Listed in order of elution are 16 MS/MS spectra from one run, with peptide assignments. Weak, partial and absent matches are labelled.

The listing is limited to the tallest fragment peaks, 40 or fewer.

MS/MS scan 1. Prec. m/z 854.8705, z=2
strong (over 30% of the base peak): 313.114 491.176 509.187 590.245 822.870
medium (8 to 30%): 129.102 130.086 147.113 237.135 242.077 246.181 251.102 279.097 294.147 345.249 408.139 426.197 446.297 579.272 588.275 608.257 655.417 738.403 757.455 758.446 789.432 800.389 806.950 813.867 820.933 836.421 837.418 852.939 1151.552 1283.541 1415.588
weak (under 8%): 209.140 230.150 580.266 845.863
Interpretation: SN[Ammonia-loss]GALSTEEREEEM[Oxidation]K 40%
Identified fragments:
- y1, 147.11
- y2, 294.15
- y10, 1283.54
- b3, 242.08
- b4, 313.11
- b5, 426.20
- b13, 1415.59
- y1-H2O, 129.10
- y1-NH3, 130.09
- y2-CH4SO, 230.15
- y9-NH3++, 590.25
- prec-CH4SO++, 822.87
- prec-H2O++, 845.86

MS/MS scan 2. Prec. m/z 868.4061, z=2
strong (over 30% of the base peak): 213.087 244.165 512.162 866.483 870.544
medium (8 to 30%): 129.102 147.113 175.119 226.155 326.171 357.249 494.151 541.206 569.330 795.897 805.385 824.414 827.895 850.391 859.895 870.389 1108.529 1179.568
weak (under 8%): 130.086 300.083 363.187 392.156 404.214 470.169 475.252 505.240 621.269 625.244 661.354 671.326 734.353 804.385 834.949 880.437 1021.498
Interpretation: KEPPGYEEAM[Oxidation]SQQPK isolated at M+1 90%
Cleavages seen: 4 of 14
Source protein: Myocardin-related transcription factor A (MRTFA, Q969V6)
Taxon: Homo sapiens
Identified fragments:
- y1, 147.11
- y2, 244.17
- y6, 734.35
- y7, 805.39
- y1-H2O, 129.10
- y1-NH3, 130.09
- y2-H2O, 226.16

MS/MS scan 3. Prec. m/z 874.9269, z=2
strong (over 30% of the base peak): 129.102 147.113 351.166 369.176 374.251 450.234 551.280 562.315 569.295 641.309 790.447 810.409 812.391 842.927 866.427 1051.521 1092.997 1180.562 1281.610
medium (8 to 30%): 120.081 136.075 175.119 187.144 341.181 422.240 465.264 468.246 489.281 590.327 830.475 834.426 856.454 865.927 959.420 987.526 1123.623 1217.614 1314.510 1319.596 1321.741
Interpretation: IN[Ammonia-loss]GTVTENM[Oxidation]SLTDARK 70%
Identified fragments:
- y1, 147.11
- y3, 374.25
- y4, 489.28
- y5, 590.33
- y7, 790.45
- y9, 1051.52
- y10, 1180.56
- y11, 1281.61
- y11++, 641.31
- b4, 369.18
- b5, 468.25
- b6, 569.30
- b9, 959.42
- y1-H2O, 129.10
- y9-CH4SO, 987.53
- y11-CH4SO, 1217.61
- b4-H2O, 351.17
- b5-H2O, 450.23
- b6-H2O, 551.28
- a4, 341.18
- prec-CH4SO++, 842.93
- prec-H2O++, 865.93
- prec-NH3++, 866.43

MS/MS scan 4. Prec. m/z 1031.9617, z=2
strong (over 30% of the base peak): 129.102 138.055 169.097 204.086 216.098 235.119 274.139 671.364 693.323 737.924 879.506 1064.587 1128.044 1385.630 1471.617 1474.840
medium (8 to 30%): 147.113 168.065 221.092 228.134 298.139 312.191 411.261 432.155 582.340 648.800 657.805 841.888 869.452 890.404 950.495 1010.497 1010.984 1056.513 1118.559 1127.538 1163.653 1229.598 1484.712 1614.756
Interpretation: HPHDIIDDINSGAVEC[Carbamidomethyl]P[Oxidation]AS 30%
Identified fragments:
- b2, 235.12
- b9, 1056.51
- b12++, 657.81
- b13, 1385.63
- b13++, 693.32
- b14, 1484.71
- y4-H2O, 432.16
- b12-H2O++, 648.80

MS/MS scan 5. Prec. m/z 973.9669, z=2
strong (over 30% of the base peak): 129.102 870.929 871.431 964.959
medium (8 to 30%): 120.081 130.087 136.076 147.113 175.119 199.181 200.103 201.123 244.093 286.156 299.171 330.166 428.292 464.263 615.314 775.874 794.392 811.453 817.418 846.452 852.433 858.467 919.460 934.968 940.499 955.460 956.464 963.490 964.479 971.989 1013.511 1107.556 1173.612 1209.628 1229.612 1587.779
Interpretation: QDTFSGTGFFPLDRETK isolated at M+1 70%
Identified fragments:
- y1, 147.11
- y7, 858.47
- y10, 1209.63
- b2, 244.09
- y1-H2O, 129.10
- y1-NH3, 130.09
- prec-H2O++, 964.48
- prec-NH3++, 964.96
- F immonium, 120.08

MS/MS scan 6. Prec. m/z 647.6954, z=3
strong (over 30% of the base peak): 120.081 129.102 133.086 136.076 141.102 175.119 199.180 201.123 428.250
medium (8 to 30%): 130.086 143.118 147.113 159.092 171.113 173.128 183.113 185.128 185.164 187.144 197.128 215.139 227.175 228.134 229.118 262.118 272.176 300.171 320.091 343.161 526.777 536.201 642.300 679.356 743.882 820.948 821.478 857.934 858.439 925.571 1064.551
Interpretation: EIGASRLSRVESLAPEVK 25% or LWAGDQILEVNGIDLRK isolated at M+1 20%
Identified fragments for the first candidate:
- y1, 147.11
- y15++, 821.48
- y1-H2O, 129.10
- y1-NH3, 130.09
- a2, 215.14

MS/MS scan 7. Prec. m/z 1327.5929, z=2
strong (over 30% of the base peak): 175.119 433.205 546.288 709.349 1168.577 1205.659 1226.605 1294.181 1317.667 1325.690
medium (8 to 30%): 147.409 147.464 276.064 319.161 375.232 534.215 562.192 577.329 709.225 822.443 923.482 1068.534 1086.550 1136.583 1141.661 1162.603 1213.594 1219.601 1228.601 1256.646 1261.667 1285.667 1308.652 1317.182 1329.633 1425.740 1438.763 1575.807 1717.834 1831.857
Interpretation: DC[Carbamidomethyl]SQAM[Oxidation]LNGDTTSGLYTIYLNGDK isolated at M+1 90% or DC[Carbamidomethyl]SQAM[Oxidation]LN[Deamidated]GDTTSGLYTIYLNGDK 5%
Cleavages seen: 13 of 23
Source protein: Tenascin (TNC, P24821)
Taxon: Homo sapiens
Identified fragments for the first candidate:
- y3, 319.16
- y4, 433.21
- y5, 546.29
- y6, 709.35
- y7, 822.44
- y8, 923.48
- y9, 1086.55
- y11, 1256.65
- y16, 1717.83
- y17, 1831.86
- b2, 276.06
- b5, 562.19
- b6, 709.23
- y9-H2O, 1068.53
- y12-H2O, 1325.69

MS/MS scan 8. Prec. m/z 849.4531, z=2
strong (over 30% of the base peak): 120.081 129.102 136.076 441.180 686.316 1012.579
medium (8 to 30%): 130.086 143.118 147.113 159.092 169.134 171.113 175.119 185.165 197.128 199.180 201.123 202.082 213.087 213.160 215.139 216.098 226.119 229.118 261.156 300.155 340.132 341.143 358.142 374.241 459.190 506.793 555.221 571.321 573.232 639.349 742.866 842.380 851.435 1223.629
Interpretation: C[Pyro-carbamidomethyl]TLTNIPQTQALLNK 70%
Identified fragments:
- y1, 147.11
- y2, 261.16
- y3, 374.24
- y9, 1012.58
- y9++, 506.79
- b3, 358.14
- b4, 459.19
- b5, 573.23
- b6, 686.32
- y1-H2O, 129.10
- y1-NH3, 130.09
- b3-H2O, 340.13
- b4-H2O, 441.18
- b5-H2O, 555.22
- TL-H2O internal, 197.13
- TL internal, 215.14
- TN internal, 216.10
- PQ internal, 226.12
- PQTQAL internal, 639.35

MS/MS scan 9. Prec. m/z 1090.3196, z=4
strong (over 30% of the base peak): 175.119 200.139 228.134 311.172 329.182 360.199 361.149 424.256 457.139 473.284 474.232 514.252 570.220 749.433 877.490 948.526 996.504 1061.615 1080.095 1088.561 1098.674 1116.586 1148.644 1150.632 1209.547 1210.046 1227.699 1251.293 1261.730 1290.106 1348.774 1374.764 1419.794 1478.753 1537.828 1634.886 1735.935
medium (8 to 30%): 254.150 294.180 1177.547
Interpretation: NYTLLVSM[Oxidation]APLTNEIRPVSSC[Carbamidomethyl]TPQHIGPAIPEVSSVWFK isolated at M+3 50% or TLNFNC[Carbamidomethyl]VDYMGQNALQLAVGNEHLEVTELLLKKENLAR 15%
Identified fragments for the first candidate:
- y2, 294.18
- b3-H2O, 361.15
- b4-H2O, 474.23
- b10-H2O, 1088.56

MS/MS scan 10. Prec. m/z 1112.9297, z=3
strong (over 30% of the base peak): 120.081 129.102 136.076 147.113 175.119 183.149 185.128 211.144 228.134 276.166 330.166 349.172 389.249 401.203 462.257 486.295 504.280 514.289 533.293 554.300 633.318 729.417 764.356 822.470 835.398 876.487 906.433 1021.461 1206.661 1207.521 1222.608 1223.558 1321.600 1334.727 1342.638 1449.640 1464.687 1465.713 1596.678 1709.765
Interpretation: NVGVRPGDAIQVQPLVGAVLQAEEM[Oxidation]DVALSDK isolated at M+2 90%
Cleavages seen: 10 of 31
Source protein: ATPase family gene 2 protein homolog A (AFG2A, Q8NB90)
Taxon: Homo sapiens
Identified fragments:
- y1, 147.11
- y3, 349.17
- y4, 462.26
- y5, 533.29
- y11, 1223.56
- y13, 1464.69
- b11++, 554.30
- b12, 1206.66
- b13, 1334.73
- b16++, 822.47
- y1-H2O, 129.10
- VGA internal, 228.13

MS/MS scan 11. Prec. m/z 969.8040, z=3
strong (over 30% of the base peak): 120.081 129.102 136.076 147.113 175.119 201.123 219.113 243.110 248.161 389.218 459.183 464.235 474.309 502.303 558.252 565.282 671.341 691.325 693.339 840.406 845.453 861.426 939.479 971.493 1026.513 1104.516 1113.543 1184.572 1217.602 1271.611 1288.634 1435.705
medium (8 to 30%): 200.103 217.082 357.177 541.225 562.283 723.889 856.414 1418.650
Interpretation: SENQVLGQYIENLM[Oxidation]SASSVFQTTDTK isolated at M+1 95%
Cleavages seen: 18 of 25
Source protein: Short coiled-coil protein (SCOC, Q9UIL1)
Taxon: Homo sapiens
Identified fragments:
- y1, 147.11
- y2, 248.16
- y4, 464.24
- y5, 565.28
- y6, 693.34
- y7, 840.41
- y8, 939.48
- y9, 1026.51
- y10, 1113.54
- y11, 1184.57
- y12, 1271.61
- y13, 1418.65
- y23++, 1288.63
- b2, 217.08
- b4, 459.18
- b5, 558.25
- b6, 671.34
- b8, 856.41
- y1-H2O, 129.10
- b5-NH3, 541.23
- NQ internal, 243.11
- IEN internal, 357.18
- F immonium, 120.08
- Y immonium, 136.08

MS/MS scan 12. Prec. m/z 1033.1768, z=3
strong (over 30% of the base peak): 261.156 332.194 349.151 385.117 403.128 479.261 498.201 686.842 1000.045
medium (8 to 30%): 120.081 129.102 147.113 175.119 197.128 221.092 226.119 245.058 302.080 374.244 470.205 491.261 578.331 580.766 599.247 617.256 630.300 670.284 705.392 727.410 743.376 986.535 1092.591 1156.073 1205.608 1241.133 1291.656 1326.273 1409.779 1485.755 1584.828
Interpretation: M[Oxidation]N[Ammonia-loss]GTLTAVESFLTIHSGPEGLSIHDGTWK 40%
Identified fragments:
- y1, 147.11
- y4, 491.26
- y21++, 1156.07
- y22++, 1205.61
- y23++, 1241.13
- y24++, 1291.66
- b2, 245.06
- b3, 302.08
- b4, 403.13
- b6, 617.26
- y1-H2O, 129.10
- b4-H2O, 385.12
- b5-H2O, 498.20
- b6-H2O, 599.25
- b7-H2O, 670.28
- F immonium, 120.08

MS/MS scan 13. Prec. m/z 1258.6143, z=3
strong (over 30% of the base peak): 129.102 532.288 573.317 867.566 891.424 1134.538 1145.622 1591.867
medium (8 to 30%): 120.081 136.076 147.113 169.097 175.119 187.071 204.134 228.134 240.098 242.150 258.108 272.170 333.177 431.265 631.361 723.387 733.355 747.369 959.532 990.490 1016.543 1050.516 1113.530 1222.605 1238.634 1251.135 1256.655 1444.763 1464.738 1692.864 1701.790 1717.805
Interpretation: LEPLVLQM[Oxidation]SSLESSGADPDWQELQIVGTC[Carbamidomethyl]PDITK isolated at M+1 40% or LEPLVLQM[Oxidation]SSLESSGADPDWQ[Deamidated]ELQIVGTC[Carbamidomethyl]PDITK 5% or LEPLVLQ[Deamidated]M[Oxidation]SSLESSGADPDWQELQIVGTC[Carbamidomethyl]PDITK 5% or LEPLVLQM[Oxidation]SSLESSGADPDWQELQ[Deamidated]IVGTC[Carbamidomethyl]PDITK 5%
Identified fragments for the first candidate:
- y1, 147.11
- y6, 733.36
- y8, 891.42
- y9, 990.49
- y1-H2O, 129.10
- y20-NH3++, 1113.53

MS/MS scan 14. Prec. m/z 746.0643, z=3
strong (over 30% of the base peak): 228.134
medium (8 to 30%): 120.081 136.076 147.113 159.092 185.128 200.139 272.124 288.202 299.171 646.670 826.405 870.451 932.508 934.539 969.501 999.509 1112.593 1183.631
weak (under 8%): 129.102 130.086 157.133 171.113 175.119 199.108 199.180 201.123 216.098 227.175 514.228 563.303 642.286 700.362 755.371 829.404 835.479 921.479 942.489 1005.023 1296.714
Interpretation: [Carbamyl]-ALAPTWEQLALGLEHSETVK 85%
Cleavages seen: 12 of 19
Source protein: Thioredoxin domain-containing protein 5 (TXNDC5, Q8NBS9)
Taxon: Homo sapiens
Identified fragments:
- y1, 147.11
- y5, 563.30
- y6, 700.36
- y7, 829.40
- y8, 942.49
- y9, 999.51
- y10, 1112.59
- y11, 1183.63
- y12, 1296.71
- y15++, 870.45
- y17++, 969.50
- y17+++, 646.67
- y18++, 1005.02
- b2, 228.13
- b3, 299.17
- y1-H2O, 129.10
- y1-NH3, 130.09
- a2, 200.14
- LA-CO internal, 157.13
- LG internal, 171.11
- LA internal, 185.13
- PT internal, 199.11
- TV internal, 201.12
- PTWE internal, 514.23
- PTWEQ internal, 642.29
- PTWEQL internal, 755.37
- W immonium, 159.09

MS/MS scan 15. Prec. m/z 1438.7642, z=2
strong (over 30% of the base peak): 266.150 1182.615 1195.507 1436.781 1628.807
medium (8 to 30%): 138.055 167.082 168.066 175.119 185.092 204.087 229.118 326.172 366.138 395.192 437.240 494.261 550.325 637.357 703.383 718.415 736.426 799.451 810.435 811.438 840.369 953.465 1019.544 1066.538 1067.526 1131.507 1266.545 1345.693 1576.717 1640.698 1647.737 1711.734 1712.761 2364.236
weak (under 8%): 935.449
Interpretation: DLPSVPPLELSVPADYPAQSPLWIDR isolated at M+1 90%
Cleavages seen: 8 of 25
Source protein: Mediator of RNA polymerase II transcription subunit 15 (MED15, Q96RN5)
Taxon: Homo sapiens
Identified fragments:
- y1, 175.12
- y6, 799.45
- y10, 1182.62
- y11, 1345.69
- y14, 1628.81
- y21, 2364.24
- b2, 229.12
- b3, 326.17
- b4-H2O, 395.19
- b5-H2O, 494.26
- PPLE internal, 437.24
- PPLEL internal, 550.33
- PPLELS internal, 637.36

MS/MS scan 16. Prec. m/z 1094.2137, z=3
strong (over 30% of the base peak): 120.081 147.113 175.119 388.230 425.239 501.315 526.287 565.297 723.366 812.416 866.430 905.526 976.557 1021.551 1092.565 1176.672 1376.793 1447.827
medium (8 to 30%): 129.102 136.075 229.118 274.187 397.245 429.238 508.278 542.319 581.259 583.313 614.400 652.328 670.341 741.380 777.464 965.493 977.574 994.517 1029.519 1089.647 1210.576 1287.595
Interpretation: ISLDLLSNPLC[Carbamidomethyl]EQDQDLLNMVTALDTAM[Oxidation]K isolated at M+3 80%
Identified fragments:
- y1, 147.11
- y5, 581.26
- y8, 866.43
- y9, 965.49
- y11, 1210.58
- b4, 429.24
- b5, 542.32
- y1-H2O, 129.10

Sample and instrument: Organism: Homo sapiens. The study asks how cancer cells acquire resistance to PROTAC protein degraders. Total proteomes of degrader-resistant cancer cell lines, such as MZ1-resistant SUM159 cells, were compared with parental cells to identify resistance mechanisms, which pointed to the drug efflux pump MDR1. Recorded for this sample: strain: SUM159; material: cancer cells; resistance: MZ1-resistant; extract: total proteome. Proteolysis: trypsin. Peptide fragmentation: HCD.